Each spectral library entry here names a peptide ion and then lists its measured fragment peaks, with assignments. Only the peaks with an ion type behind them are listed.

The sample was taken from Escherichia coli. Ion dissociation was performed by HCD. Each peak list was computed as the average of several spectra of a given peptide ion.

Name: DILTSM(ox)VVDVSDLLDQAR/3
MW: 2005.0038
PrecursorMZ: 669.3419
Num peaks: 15
101.071 9 imm(Q)
175.119 24 y1
201.124 100 a2
334.142 10 int(SM(ox)V)
336.121 9 int(TSM(ox))
374.216 50 y3
489.242 59 y4
602.326 61 y5
715.411 27 y6
830.438 25 y7
917.467 46 y8
926.490 13 b9-CH4SO
1016.533 12 y9
1131.563 27 y10
1230.646 9 y11
Confidence: confident, 99%